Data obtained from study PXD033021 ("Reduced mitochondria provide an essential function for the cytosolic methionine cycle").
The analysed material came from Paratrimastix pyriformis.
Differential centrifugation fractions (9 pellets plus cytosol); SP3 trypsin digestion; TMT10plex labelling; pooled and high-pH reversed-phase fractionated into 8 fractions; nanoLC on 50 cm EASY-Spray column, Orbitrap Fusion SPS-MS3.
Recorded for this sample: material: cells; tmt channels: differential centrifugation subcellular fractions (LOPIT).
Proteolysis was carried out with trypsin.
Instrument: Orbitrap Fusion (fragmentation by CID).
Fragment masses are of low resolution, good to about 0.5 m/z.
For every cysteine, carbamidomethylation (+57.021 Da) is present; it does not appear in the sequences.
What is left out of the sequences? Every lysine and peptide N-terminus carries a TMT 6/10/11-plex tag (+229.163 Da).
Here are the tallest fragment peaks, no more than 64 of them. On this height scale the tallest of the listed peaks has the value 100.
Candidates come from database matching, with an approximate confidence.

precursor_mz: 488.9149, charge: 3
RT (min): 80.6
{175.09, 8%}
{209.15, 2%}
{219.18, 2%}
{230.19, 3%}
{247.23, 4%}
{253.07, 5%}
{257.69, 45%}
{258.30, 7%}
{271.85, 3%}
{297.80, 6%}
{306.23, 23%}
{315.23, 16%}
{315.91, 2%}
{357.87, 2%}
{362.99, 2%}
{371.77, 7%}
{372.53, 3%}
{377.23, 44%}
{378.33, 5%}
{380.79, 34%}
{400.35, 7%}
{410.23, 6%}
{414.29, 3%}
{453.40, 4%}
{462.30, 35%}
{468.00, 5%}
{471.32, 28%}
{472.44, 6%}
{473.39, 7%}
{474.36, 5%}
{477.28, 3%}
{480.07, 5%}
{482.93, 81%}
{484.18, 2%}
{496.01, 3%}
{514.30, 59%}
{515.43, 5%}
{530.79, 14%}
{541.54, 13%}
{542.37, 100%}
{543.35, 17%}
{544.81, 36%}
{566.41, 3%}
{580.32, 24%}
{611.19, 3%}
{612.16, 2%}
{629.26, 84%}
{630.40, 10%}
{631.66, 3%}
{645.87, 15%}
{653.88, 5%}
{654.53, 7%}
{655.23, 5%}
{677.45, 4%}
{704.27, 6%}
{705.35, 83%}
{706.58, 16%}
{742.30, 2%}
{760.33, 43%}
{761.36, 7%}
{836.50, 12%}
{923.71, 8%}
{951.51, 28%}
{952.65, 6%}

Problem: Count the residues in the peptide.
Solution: Length: 11 residues.

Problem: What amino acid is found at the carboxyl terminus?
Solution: Arginine, i.e. R.

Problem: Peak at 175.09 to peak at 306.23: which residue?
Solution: The match is methionine (M): gap 131.14, residue mass 131.04.

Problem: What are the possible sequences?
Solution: GLAAYMDHAMR
Est. probability: 99%
Other contenders: nothing close

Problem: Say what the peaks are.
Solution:
  542.37 b4
  629.26 y5
  705.35 b5
  482.93 precursor-H2O(3+)
  514.30 y4
  257.69 y4(2+)
  377.23 y3
  760.33 y6
  544.81 b8(2+)
  462.30 y7(2+)
  380.79 y6(2+)
  951.51 b7
  471.32 b3
  580.32 b9(2+)
  306.23 y2
  543.35 b4 M+1
  315.23 y5(2+)
  645.87 b10(2+)
  836.50 b6
  630.40 y5 M+1
  175.09 y1
  761.36 y6 M+1
  400.35 b2
  472.44 b3 M+1
  952.65 b7 M+1
  515.43 y4 M+1
  378.33 y3 M+1
  742.30 y6-H2O

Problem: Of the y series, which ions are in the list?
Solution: y1, y2, y3, y4, y5, y6 and y7.

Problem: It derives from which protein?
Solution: Hydroxylamine reductase (PAPYR_8970, A0ABQ8U9F8), residues 157 to 167.

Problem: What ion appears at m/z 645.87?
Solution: The ion at m/z 645.87 is b10(2+), corresponding to the first 10 residues (GLAAYMDHAM), charge 2+.

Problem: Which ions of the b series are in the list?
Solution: b2, b3, b4, b5, b6, b7, b8, b9 and b10.